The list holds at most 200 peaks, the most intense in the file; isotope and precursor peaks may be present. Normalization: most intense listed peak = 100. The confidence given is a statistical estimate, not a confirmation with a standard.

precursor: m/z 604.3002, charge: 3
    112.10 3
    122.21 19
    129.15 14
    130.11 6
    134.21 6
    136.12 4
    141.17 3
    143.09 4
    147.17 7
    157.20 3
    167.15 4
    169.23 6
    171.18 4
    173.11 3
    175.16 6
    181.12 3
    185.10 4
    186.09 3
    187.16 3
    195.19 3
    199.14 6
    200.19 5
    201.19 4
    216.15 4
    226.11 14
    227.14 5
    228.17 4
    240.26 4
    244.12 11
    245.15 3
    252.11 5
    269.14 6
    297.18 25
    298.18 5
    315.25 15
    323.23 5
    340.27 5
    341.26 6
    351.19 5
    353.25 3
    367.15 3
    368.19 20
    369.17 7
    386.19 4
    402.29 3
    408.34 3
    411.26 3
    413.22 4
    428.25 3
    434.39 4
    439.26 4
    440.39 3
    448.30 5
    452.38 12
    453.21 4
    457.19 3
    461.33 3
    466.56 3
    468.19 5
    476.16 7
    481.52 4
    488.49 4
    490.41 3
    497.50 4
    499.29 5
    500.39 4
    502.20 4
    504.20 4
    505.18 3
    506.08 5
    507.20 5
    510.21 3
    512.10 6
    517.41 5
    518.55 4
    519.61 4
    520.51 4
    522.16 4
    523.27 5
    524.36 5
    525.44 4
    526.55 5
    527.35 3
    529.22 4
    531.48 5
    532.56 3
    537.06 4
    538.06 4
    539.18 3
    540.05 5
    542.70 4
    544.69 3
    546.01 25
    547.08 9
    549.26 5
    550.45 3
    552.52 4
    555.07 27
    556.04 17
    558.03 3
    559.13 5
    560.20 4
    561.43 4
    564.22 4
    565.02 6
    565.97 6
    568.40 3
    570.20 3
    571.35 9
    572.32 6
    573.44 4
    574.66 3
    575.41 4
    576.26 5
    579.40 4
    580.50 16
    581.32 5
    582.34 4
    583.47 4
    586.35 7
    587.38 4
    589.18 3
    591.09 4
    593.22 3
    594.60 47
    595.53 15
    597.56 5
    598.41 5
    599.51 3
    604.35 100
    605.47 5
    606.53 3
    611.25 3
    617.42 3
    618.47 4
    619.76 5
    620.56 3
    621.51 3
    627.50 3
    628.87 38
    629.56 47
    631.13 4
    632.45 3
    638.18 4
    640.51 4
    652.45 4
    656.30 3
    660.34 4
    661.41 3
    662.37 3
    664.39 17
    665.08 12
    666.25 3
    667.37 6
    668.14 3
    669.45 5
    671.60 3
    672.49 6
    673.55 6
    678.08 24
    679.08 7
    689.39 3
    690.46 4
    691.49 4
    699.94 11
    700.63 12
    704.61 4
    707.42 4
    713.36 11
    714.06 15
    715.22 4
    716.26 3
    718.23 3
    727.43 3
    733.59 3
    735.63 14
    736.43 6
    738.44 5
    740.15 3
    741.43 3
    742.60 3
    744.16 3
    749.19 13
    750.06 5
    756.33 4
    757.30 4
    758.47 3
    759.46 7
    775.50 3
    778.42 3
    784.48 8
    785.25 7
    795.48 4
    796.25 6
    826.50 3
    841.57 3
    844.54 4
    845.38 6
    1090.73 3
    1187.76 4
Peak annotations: y(1) = 147.17; y(3) = 315.25; y(4) = 402.29; y(5) = 499.29; y(7) = 667.37; y(8) = 738.44; y(11) = 1090.73; y(11)++ = 546.01; y(12)++ = 629.56; y(13)++ = 678.08; y(14)++ = 713.36; b(2) = 244.12; b(4) = 386.19; b(5) = 457.19; y(1)-H2O = 129.15; y(12)-H3PO4++ = 580.50; y(14)-H3PO4++ = 664.39; b(2)-H2O = 226.11; b(4)-H2O = 368.19; a(2) = 216.15; b(3)-H2O or y(3)-H2O = 297.18; b(15)-H3PO4++ or y(15)-H3PO4++ = 699.94; y(15)++ or b(15)++ = 749.19
Peptide candidates: {"ENAAAPS(+79.97)PVRAPAPSPAK": 0.95}
Mods: phosphorylation on S7 | Monoisotopic mass: 1809.8775 Da | Precursor mass error: +0.7 ppm | Share of listed intensity explained: 23% | Taxon: Homo sapiens | Observed mass: 1809.879 Da | Order not shown by the fragments: E1-N2, P8-R10, P12-A13, P16-A17

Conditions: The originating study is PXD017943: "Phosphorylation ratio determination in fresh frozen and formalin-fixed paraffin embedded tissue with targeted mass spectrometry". Species of origin: Homo sapiens. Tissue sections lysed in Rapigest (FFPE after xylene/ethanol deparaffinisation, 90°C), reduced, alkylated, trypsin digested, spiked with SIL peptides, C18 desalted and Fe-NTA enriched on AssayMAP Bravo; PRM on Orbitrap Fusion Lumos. Experimental condition: material: formalin-fixed paraffin-embedded brain tissue; clinical group: normal brain. Instrument for these spectra: Orbitrap Fusion Lumos. Fragment tolerance: 0.5 m/z.